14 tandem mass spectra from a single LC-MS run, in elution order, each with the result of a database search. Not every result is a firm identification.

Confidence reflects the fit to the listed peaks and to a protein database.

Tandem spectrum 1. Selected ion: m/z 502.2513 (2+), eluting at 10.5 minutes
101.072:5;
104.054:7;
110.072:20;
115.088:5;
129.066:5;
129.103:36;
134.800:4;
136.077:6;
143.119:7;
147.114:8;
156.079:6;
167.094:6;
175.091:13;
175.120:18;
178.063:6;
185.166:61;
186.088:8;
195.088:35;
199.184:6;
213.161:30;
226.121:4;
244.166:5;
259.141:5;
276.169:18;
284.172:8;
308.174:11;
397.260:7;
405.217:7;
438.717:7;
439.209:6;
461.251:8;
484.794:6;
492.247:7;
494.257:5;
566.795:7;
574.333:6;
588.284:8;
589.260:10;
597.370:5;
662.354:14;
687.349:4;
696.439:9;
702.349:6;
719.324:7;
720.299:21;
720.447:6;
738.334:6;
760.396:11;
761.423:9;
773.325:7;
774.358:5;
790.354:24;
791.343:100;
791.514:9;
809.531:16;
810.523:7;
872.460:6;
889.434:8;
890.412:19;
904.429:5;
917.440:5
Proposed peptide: IVAMN[-17.0265]SETR - leaning, 75%
Ion assignments:
791.343	y7
185.166	a2
213.161	b2
720.299	y6
890.412	y8
175.120	y1
276.169	y2
589.260	y5
773.325	y7-H2O
104.054	imm M
492.247	y4
405.217	y3
259.141	y2-NH3
494.257	b5-H2O

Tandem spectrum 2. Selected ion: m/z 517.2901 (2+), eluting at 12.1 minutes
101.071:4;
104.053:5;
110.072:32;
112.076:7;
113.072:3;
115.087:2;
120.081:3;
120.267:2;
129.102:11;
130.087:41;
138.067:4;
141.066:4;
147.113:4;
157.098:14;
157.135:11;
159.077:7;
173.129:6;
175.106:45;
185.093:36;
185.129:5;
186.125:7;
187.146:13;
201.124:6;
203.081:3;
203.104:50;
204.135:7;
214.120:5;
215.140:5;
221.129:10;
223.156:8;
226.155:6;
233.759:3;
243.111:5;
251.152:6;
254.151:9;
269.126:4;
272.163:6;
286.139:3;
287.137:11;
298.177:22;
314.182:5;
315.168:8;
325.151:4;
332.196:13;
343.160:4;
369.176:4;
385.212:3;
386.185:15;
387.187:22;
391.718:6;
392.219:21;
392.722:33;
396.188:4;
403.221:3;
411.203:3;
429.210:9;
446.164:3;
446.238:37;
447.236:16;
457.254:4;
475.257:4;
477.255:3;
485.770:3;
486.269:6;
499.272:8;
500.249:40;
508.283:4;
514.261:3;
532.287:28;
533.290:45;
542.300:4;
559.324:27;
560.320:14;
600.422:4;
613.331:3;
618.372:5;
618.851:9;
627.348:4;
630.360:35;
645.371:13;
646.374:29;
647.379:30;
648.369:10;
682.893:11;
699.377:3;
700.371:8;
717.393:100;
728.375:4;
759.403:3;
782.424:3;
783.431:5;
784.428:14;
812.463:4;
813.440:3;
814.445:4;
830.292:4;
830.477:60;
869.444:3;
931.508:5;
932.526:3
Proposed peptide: TTLSAINQGK with an M+1 precursor - confident, 99%
Protein match: Cobyrinic acid a,c-diamide synthase (C3Y92_04990, A0A4P6HHN0)
Ion assignments:
717.393	y7
830.477	y8
203.104	b2
175.106	a2
130.087	y1-NH3
446.238	y4
185.093	b2-H2O
630.360	y6
559.324	y5
298.177	b3-H2O
187.146	int. TL-CO
332.196	y3
129.102	y1-H2O
157.135	int. AI-CO
429.210	y4-NH3
254.151	int. LSA-H2O
315.168	y3-NH3
700.371	y7-NH3
204.135	y2
186.125	y2-H2O
159.077	int. SA
201.124	int. LS
173.129	int. LS-CO
272.163	int. LSA
243.111	int. NQ
215.140	int. TL
314.182	y3-H2O
185.129	int. AI
101.071	imm Q
147.113	y1
542.300	y5-NH3
812.463	y8-H2O
141.066	int. SA-H2O
385.212	b4-H2O
613.331	y6-NH3
699.377	y7-H2O
403.221	b4
869.444	b9-NH3

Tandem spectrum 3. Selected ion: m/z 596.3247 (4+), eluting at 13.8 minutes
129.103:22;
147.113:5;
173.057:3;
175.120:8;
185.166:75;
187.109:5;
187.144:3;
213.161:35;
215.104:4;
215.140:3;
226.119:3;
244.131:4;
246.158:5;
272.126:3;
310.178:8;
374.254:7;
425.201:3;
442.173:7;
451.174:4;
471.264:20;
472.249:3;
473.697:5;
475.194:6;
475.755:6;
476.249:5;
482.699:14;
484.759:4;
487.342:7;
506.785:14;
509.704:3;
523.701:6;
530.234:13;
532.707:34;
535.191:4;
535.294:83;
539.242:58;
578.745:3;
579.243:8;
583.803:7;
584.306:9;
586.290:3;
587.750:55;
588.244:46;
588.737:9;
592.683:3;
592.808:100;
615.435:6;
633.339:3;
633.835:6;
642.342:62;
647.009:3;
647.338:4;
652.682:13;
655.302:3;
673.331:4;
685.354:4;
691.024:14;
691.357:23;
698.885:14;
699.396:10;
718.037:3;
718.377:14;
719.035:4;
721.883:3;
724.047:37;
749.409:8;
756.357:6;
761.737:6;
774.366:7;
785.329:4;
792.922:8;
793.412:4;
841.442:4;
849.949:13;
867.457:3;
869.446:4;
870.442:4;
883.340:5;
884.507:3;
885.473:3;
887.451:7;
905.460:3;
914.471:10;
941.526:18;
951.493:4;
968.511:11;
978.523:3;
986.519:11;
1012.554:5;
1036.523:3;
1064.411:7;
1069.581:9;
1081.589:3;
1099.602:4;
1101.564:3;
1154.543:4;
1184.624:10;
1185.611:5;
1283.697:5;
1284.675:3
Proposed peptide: unknown

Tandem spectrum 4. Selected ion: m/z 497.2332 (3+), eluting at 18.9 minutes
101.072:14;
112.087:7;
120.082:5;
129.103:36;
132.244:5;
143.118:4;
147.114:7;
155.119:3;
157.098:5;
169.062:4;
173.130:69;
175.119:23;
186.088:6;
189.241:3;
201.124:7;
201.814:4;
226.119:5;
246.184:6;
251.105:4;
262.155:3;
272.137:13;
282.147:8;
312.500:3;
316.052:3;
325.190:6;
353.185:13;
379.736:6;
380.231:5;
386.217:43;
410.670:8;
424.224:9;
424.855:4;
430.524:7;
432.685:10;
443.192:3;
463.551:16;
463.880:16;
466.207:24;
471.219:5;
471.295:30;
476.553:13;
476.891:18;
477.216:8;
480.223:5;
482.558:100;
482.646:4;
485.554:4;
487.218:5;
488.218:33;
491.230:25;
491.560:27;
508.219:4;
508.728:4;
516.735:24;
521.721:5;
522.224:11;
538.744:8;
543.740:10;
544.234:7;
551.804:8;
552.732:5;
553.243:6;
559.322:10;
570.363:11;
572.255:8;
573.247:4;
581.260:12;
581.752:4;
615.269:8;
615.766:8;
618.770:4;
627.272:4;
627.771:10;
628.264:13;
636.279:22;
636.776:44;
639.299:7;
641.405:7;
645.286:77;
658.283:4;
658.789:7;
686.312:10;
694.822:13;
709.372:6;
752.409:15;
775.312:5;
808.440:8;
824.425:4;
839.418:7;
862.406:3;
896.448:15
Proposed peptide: TVQEFFGKEPNR with a calcium ion in place of two protons (+37.947 Da) (unlocalised) - fairly confident, 90%
Protein match: Chaperone protein DnaK (dnaK, A0A4P6HJ80)
Ion assignments:
645.286	y10++
173.130	a2
636.776	y10-NH3++
386.217	y3
488.218	b8++
491.560	p-NH3+++
491.230	p-H2O+++
175.119	y1
636.279	y10-H2O++
463.551	y11+++
101.072	imm Q
694.822	y11++
272.137	y2-NH3
581.260	y9++
543.740	b9-H2O++
686.312	y11-NH3++
424.224	y7++
572.255	y9-H2O++
201.124	b2
430.524	y10+++
544.234	b9-NH3++
112.087	imm R-NH3
658.789	b11++ isotope
120.082	imm F
658.283	b11++

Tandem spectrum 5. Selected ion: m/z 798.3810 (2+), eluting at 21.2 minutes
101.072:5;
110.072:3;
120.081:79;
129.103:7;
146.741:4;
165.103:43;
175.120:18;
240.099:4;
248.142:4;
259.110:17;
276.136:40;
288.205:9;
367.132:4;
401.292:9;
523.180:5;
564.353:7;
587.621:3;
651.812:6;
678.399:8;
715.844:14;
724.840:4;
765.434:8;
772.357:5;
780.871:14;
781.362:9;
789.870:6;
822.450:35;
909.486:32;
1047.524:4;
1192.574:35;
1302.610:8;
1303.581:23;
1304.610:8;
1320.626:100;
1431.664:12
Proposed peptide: FQQN[-17.0265]GESGSNYIIR - leaning, 70%
Ion assignments:
1320.626	y12
120.081	imm F
276.136	b2
1192.574	y11
822.450	y7
909.486	y8
1303.581	y12-NH3
175.120	y1
259.110	b2-NH3
715.844	y13-H2O++
1431.664	y13-NH3
401.292	y3
288.205	y2
765.434	y6
678.399	y5
1302.610	y12-H2O
564.353	y4
789.870	p-NH3++
651.812	y12-H2O++
101.072	imm Q
248.142	a2
724.840	y13++

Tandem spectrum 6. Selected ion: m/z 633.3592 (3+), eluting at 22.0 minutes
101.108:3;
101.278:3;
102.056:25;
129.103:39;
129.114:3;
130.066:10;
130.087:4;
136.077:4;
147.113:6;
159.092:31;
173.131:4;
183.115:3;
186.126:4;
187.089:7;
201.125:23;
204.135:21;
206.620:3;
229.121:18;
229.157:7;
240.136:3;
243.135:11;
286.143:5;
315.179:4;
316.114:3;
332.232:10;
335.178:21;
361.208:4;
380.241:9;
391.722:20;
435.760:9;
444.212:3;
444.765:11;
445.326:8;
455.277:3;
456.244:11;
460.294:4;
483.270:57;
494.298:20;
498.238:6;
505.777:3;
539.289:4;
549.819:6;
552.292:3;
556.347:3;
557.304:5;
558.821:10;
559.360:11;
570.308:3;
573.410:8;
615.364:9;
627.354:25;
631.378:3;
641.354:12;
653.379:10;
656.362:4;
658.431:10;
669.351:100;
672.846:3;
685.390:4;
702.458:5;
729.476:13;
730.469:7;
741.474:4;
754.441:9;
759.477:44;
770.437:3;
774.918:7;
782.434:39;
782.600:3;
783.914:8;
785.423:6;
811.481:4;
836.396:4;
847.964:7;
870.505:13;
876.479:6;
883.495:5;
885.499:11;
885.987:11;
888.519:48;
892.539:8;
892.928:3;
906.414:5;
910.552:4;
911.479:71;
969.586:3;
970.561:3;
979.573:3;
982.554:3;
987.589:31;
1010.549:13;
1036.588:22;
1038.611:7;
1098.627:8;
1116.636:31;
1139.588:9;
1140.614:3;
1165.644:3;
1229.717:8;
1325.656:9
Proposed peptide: no confident match

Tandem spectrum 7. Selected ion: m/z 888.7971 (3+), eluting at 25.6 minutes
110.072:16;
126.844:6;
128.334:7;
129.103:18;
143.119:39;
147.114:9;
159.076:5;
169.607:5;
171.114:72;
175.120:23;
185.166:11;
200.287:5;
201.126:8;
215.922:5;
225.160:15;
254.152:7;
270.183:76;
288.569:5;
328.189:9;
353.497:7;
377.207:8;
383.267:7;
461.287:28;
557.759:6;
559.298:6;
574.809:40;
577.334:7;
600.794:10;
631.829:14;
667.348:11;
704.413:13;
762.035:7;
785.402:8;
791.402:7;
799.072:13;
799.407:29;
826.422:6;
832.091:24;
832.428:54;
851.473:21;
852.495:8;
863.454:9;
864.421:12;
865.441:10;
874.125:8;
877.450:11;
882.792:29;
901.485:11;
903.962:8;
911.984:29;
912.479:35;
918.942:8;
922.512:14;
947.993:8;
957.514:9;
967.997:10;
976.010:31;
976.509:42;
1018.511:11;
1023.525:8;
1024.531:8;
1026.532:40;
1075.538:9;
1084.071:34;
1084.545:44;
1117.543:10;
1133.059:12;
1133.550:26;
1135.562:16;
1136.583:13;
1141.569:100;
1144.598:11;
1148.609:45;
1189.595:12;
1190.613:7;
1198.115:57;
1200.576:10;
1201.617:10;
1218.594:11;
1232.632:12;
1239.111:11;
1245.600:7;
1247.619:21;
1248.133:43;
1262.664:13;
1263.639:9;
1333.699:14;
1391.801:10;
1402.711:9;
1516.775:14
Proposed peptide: not identified

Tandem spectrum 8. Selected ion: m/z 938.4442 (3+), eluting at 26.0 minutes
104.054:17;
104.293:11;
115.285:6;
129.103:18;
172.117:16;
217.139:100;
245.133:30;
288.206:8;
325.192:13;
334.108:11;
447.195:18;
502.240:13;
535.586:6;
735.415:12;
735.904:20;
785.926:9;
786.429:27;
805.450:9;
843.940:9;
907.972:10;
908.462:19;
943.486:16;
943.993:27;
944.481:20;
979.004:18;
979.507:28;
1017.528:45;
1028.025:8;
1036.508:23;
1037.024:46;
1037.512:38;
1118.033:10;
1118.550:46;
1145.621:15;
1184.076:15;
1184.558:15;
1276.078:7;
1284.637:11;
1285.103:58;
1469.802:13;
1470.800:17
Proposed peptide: MISDMYDAAEDTPQVKPDGTLTQSAK with an M+1 precursor - tentative, 60%; or MISDMYDAAEDTPQ[+0.9840]VKPDGTLTQSAK - doubtful, 30%
The 1 Da shift has two readings: isotope or deamidation.
Protein match: Uncharacterized protein (C3Y92_04575, A0A4P6HIC2)
Ion assignments under the best match:
217.139	a2
1017.528	y10
245.133	b2
979.507	y19++ isotope
786.429	y15++ isotope
943.993	y18++ isotope
1036.508	y20++
447.195	b4
979.004	y19++
129.103	y1-H2O
1470.800	y14 isotope
104.054	imm M
943.486	y18++
1145.621	y11
1469.802	y14
735.415	y14++
334.108	int. SDM
907.972	y17++
1118.033	y21++
805.450	y8
785.926	y15++
1276.078	y24-NH3++

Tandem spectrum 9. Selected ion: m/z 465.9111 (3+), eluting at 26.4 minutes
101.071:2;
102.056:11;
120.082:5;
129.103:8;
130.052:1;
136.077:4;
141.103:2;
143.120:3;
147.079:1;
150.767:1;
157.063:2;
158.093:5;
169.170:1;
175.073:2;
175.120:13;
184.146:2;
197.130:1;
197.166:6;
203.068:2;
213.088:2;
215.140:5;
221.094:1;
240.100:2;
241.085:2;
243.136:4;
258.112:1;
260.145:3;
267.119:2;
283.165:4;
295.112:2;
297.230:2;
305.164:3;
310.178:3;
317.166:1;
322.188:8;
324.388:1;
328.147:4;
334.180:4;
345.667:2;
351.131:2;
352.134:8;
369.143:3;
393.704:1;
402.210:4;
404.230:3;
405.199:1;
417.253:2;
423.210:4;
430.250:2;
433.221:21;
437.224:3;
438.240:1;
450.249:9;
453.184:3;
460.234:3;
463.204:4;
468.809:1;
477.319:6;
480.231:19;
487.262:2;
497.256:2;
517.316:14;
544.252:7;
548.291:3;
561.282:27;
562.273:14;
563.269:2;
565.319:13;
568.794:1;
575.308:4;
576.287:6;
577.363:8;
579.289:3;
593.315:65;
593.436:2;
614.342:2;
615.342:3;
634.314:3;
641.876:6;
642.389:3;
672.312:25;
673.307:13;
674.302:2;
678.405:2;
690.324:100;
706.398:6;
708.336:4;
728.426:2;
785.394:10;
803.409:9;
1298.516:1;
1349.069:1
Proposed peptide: KMYGILEE[-18.0106]QFR - leaning, 70%; or KMYGILE[-18.0106]EQFR - doubtful, 20%
The peaks do not settle the modification site.
Protein match: Small ribosomal subunit protein uS4 (rpsD, A0A4P6HSP9)
Ion assignments under the best match:
690.324	y5
593.315	b5
561.282	y4
672.312	y5-H2O
433.221	y3-NH3
480.231	b4
565.319	a5
175.120	y1
102.056	imm E
785.394	y6-H2O
450.249	y3
803.409	y6
322.188	y2
352.134	int. MYG
544.252	y4-NH3
706.398	b6
576.287	b5-NH3
215.140	int. LE-CO
158.093	y1-NH3
120.082	imm F
402.210	y6++
463.204	b4-NH3
243.136	int. LE
334.180	int. YGI
423.210	b3
575.308	b5-H2O
136.077	imm Y
305.164	y2-NH3
369.143	int. EE[-18.0106]Q
460.234	p-NH3+++
634.314	y10++
260.145	b2
678.405	a6
351.131	int. EE[-18.0106]Q-H2O
487.262	y8++
241.085	int. EE[-18.0106]
101.071	imm Q
267.119	int. MY-CO
295.112	int. MY
213.088	int. EE[-18.0106]-CO
345.667	y5++
240.100	int. E[-18.0106]Q
405.199	b3-H2O
221.094	int. YG
568.794	y9++

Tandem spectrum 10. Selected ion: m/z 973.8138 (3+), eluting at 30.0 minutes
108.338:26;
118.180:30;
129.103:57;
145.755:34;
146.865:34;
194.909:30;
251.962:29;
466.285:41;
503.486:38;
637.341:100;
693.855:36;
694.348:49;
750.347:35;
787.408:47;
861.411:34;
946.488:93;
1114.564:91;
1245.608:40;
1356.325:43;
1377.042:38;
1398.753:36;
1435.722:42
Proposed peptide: RGLFYPPDPGSQ[+0.9840]AVSTMGGNVAENAGGLR - doubtful, 30%; or RGLFYPPDPGSQAVSTMGGNVAENAGGLR with an M+1 precursor - doubtful, 30%
The 1 Da shift has two readings: isotope or deamidation.
Ion assignments under the best match:
637.341	b5
946.488	b8
1114.564	y12
694.348	b13++
787.408	y8
1245.608	y13

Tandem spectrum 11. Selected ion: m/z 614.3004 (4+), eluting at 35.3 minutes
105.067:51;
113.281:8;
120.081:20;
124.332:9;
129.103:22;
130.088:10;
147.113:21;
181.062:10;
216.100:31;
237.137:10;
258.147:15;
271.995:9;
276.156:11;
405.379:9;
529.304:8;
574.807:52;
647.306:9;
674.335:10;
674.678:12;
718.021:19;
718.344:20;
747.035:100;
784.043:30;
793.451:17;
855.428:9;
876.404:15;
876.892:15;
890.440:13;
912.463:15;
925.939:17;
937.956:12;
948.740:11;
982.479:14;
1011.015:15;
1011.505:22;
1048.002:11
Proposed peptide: SQSMGAIAAAQGPLNPESAFVLEK plus a calcium ion in place of two protons (+37.947 Da), site not determined - tentative, 40%
Ion assignments:
216.100	b2
129.103	y1-H2O
147.113	y1
120.081	imm F
793.451	y7
1011.015	y20++
258.147	y2-H2O
890.440	y17++
276.156	y2
130.088	y1-NH3

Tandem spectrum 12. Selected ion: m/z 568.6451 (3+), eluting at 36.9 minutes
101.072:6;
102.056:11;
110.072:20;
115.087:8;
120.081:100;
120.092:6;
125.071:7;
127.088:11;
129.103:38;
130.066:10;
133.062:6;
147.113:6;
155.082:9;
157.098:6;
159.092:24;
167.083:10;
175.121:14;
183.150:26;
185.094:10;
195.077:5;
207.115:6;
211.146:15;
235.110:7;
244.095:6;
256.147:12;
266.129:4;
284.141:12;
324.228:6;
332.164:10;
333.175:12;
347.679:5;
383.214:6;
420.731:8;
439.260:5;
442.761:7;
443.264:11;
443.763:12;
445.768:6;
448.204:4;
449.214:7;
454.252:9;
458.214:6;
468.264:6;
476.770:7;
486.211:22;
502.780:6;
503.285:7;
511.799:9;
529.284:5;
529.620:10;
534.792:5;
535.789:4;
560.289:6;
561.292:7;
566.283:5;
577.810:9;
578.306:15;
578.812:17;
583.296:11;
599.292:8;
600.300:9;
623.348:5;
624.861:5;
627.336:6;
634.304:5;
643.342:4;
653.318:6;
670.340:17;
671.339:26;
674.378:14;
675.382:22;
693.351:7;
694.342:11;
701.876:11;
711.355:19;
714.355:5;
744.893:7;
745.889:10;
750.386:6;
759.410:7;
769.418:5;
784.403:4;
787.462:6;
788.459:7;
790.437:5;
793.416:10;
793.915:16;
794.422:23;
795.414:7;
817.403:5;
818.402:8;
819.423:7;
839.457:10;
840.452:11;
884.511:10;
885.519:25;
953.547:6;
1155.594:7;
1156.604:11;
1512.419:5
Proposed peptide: HSNFIAFPILLDGEK with an M+3 precursor - confident, 99%
Protein match: Chaperone protein HtpG (htpG, A0A4P6HHB8)
Ion assignments:
120.081	imm F
129.103	y1-H2O
671.339	b6 isotope
885.519	y8 isotope
675.382	y6 isotope
486.211	b4
110.072	imm H
670.340	b6
674.378	y6
333.175	y3
443.763	y8++ 2nd isotope
102.056	imm E
443.264	y8++ isotope
884.511	y8
130.066	y2-NH3++
600.300	b5 isotope
818.402	b7 isotope
599.292	b5
788.459	y7 isotope
442.761	y8++
449.214	b8-NH3++
561.292	y5
147.113	y1
458.214	a4
787.462	y7
324.228	int. PIL
817.403	b7
448.204	y4

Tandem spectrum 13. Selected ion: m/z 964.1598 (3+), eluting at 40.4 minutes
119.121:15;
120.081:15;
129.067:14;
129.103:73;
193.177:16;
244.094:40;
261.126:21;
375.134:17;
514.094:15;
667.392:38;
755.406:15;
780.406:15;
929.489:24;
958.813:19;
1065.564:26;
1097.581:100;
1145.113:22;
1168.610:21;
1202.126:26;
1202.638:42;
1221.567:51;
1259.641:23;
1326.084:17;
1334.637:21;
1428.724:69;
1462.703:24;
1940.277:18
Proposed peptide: GADMLDGTPLLDIKPYAPAFDAPAGPVR and a sodium ion in place of a proton (+21.982 Da), position not fixed by the fragments - tentative, 40%
Ion assignments:
1097.581	y11
1428.724	y14
1221.567	b12
1202.638	y23++ isotope
244.094	b3
667.392	y7
1065.564	y20++
1202.126	y23++
1462.703	b14
929.489	y9
1334.637	b13
1168.610	y12
261.126	int. PY
375.134	b4
120.081	imm F
780.406	b15++
129.067	b2

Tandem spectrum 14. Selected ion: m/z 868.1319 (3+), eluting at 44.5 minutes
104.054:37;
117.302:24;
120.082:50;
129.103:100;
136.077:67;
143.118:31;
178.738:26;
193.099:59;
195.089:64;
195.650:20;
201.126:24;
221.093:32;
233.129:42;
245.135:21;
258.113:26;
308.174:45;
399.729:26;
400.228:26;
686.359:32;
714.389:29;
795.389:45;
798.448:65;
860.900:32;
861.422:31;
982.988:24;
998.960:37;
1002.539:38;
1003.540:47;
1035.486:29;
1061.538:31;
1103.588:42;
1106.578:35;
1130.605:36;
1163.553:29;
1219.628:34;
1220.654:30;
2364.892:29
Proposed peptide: MLVEAGLPVTSVSDVTGFPEILNGR with an M+1 precursor - tentative, 60%
Ion assignments:
798.448	y7
120.082	imm F
1003.540	y9 isotope
1103.588	y10
1002.539	y9
104.054	imm M
714.389	b7
400.228	y7++ isotope
399.729	y7++
245.135	b2

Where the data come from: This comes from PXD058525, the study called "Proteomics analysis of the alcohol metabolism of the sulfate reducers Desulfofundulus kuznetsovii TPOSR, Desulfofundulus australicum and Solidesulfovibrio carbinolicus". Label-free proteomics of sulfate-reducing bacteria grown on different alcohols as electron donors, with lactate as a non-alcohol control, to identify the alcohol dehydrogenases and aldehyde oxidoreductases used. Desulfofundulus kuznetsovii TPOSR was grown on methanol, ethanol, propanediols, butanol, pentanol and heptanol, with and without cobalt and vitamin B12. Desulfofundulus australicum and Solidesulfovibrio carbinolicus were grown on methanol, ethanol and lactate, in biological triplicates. Conditions of this sample: material: cells; genotype: wild type; treatment: electron donor: ethanol; dose: 20 mM; medium: sulfate basal medium with cobalt and vitamin B12; time: mid-exponential phase. Cleavage enzyme: trypsin. The instrument was Orbitrap Exploris 480, and the fragmentation method was HCD.